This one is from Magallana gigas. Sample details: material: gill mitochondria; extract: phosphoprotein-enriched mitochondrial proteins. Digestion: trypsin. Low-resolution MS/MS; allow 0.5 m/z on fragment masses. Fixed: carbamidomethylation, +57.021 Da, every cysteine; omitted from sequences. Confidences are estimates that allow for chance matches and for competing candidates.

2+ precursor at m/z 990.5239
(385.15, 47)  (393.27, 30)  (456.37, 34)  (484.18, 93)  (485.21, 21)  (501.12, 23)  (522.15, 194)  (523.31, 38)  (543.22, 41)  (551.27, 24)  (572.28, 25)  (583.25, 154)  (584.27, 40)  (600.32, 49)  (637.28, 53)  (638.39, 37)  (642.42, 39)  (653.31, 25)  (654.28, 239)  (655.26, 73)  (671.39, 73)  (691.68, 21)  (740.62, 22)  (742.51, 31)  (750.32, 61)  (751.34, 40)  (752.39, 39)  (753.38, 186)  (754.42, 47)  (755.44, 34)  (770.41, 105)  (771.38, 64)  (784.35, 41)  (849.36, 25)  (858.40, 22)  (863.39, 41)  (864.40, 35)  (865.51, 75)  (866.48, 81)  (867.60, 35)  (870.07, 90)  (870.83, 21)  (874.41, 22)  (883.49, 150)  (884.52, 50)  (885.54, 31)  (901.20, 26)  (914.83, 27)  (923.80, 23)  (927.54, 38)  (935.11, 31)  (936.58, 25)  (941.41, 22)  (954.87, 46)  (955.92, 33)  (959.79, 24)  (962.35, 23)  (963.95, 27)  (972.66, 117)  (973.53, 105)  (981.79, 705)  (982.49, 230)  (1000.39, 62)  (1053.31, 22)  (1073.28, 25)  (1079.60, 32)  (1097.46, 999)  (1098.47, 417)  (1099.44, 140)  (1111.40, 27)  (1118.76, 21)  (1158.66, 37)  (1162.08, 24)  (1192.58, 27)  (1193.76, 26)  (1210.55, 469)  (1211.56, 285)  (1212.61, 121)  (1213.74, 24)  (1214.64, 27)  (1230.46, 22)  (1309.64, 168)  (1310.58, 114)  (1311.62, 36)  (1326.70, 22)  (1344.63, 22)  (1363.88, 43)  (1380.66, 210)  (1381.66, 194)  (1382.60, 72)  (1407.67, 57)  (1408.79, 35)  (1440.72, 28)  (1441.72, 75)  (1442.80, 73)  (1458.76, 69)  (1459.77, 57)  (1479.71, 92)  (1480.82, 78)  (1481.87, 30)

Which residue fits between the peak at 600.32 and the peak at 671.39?
The gap is 71.07, which matches alanine (A), residue mass 71.04.

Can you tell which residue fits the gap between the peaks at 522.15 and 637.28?
Gap 115.13: aspartate (D), residue mass 115.03.

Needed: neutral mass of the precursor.
1979.033 Da, the result of (m/z minus 1.00728) times 2.

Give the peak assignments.
| m/z | ion |
|---|---|
| 385.15 | b3-NH3 |
| 484.18 | b4-NH3 |
| 485.21 | b4-NH3 M+1 |
| 501.12 | b4 |
| 522.15 | y4 |
| 523.31 | y4 M+1 |
| 572.28 | a5 |
| 583.25 | b5-NH3 |
| 584.27 | b5-NH3 M+1 |
| 600.32 | b5 |
| 637.28 | y5 |
| 653.31 | b6-H2O |
| 654.28 | b6-NH3 |
| 671.39 | b6 |
| 750.32 | y6 |
| 753.38 | b7-NH3 |
| 754.42 | b7-NH3 M+1 |
| 770.41 | b7 |
| 771.38 | b7 M+1 |
| 863.39 | y7 |
| 865.51 | b8-H2O |
| 866.48 | b8-NH3 |
| 867.60 | b8-NH3 M+1 |
| 870.07 | y15++ |
| 883.49 | b8 |
| 884.52 | b8 M+1 |
| 981.79 | p-H2O++ |
| 1000.39 | y8 |
| 1097.46 | y9 |
| 1098.47 | y9 M+1 |
| 1192.58 | y10-H2O |
| 1210.55 | y10 |
| 1211.56 | y10 M+1 |
| 1309.64 | y11 |
| 1310.58 | y11 M+1 |
| 1326.70 | b12-NH3 |
| 1380.66 | y12 |
| 1381.66 | y12 M+1 |
| 1440.72 | b13-H2O |
| 1441.72 | b13-NH3 |
| 1442.80 | b13-NH3 M+1 |
| 1458.76 | b13 |
| 1459.77 | b13 M+1 |
| 1479.71 | y13 |
| 1480.82 | y13 M+1 |

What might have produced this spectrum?
QLCVVAVLPHILDCQSK, 99%

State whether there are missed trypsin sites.
Count: 0.

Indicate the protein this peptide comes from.
protein disulfide-isomerase (A0A8W8MXV3), residues 310 to 326; number of other genes with the same peptide: 5.

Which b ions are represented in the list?
b4, b5, b6, b7, b8 and b13.